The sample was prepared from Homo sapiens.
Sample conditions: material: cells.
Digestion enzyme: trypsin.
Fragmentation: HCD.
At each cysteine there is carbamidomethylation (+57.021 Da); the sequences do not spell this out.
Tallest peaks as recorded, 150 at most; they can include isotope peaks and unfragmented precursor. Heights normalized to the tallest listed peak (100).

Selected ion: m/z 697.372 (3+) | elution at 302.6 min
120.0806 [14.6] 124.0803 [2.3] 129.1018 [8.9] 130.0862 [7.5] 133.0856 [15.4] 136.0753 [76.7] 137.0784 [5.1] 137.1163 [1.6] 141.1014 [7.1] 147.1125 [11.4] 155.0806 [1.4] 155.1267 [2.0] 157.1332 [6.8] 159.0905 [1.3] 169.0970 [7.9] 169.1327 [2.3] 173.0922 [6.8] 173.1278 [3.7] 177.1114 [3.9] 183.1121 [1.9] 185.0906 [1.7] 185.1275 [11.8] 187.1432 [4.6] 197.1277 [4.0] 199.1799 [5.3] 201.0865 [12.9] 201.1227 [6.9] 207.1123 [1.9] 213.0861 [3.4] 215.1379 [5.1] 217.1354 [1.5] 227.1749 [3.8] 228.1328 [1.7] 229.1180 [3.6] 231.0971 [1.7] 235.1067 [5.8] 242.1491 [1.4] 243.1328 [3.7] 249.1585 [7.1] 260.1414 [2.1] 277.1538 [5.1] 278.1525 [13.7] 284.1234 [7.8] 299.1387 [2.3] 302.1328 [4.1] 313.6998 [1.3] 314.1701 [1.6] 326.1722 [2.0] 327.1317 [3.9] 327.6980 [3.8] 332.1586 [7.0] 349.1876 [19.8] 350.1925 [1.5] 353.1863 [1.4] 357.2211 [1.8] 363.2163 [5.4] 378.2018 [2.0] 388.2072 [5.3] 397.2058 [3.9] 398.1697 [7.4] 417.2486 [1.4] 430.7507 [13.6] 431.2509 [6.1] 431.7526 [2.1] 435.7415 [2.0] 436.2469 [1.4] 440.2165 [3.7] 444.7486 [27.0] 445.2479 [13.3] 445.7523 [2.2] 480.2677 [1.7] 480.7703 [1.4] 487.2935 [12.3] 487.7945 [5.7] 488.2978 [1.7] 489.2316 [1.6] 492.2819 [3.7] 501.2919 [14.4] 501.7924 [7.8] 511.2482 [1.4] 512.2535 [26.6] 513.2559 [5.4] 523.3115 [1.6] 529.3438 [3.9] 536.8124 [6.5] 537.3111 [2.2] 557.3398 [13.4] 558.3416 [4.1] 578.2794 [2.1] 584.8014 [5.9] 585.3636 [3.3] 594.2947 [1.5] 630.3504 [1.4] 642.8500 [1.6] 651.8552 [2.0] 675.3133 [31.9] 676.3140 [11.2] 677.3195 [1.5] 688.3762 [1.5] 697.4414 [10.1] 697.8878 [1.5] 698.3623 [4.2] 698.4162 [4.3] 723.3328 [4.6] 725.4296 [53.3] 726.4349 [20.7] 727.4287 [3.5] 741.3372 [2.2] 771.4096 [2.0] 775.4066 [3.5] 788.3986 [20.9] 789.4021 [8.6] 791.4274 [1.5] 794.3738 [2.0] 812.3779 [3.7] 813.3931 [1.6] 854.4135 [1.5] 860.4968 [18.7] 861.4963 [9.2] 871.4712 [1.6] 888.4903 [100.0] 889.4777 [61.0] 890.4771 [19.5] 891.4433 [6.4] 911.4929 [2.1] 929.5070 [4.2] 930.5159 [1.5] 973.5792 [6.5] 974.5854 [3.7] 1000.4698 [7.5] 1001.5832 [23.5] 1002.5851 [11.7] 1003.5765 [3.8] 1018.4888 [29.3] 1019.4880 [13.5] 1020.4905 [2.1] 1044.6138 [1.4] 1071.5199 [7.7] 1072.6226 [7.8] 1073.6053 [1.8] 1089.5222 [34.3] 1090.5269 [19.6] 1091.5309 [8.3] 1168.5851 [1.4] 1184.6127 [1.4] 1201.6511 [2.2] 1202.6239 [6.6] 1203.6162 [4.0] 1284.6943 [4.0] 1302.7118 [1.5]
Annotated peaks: 147.11 (y1), 278.15 (y2), 349.19 (y3), 512.25 (y4), 675.31 (y5), 788.40 (y6), 1018.49 (y8), 1089.52 (y9), 1202.62 (y10), 201.12 (b2), 357.22 (b3), 557.34 (b5), 327.70 (b6^2), 725.43 (b7), 363.22 (b7^2), 888.49 (b8), 444.75 (b8^2), 1001.58 (b9), 501.29 (b9^2), 1072.62 (b10), 536.81 (b10^2), 1201.65 (b11), 1302.71 (b12), 651.86 (b12^2), 871.47 (b15^2), 129.10 (y1-18), 130.09 (y1-17), 260.14 (y2-18), 332.16 (y3-17), 1000.47 (y8-18), 1071.52 (y9-18), 183.11 (b2-18), 435.74 (b8-18^2), 492.28 (b9-18^2), 1184.61 (b11-17), 1284.69 (b12-18), 642.85 (b12-18^2), 173.13 (a2), 529.34 (a5), 860.50 (a8), 973.58 (a9), 1044.61 (a10), 141.10 (internal PA-28), 157.13 (internal LA-28), 169.10 (internal PA), 173.09 (internal AE-28), 185.13 (internal LA), 187.14 (internal TL-28), 197.13 (internal TL-18), 201.09 (internal AE), 207.11 (internal AY-28), 213.09 (internal ET-18), 215.14 (internal TL), 231.10 (internal ET), 235.11 (internal AY), 249.16 (internal YL-28), 277.15 (internal YL), 284.12 (internal AET-18), 299.14 (internal YY-28), 302.13 (internal AET), 314.17 (internal LAE), 327.13 (internal YY), 378.20 (internal TLY), 398.17 (internal YYA), 440.22 (internal LYY), 136.08 (immonium Y), 137.08 (immonium Y isotope), 350.19 (y3 isotope), 436.25 (b8-18^2 isotope), 445.25 (b8^2 isotope), 445.75 (b8^2 2nd isotope), 501.79 (b9^2 isotope), 513.26 (y4 isotope), 537.31 (b10^2 isotope), 558.34 (b5 isotope), 676.31 (y5 isotope), 677.32 (y5 2nd isotope), 726.43 (b7 isotope), 789.40 (y6 isotope), 861.50 (a8 isotope), 974.59 (a9 isotope), 1002.59 (b9 isotope), 1019.49 (y8 isotope), 1020.49 (y8 2nd isotope), 1090.53 (y9 isotope), 1091.53 (y9 2nd isotope)
Putative peptide: SIRSIPAYLAETLYYAMK
Assignment confidence: 0.99
Runners-up: none found
Chemical formula: C97H152N22O27S
Share of listed intensity explained: 75%
Backbone bonds with an ion: 15 of 17
Neutral mass: 2089.094 Da
Order not shown by the fragments: S1-I2, S4-I5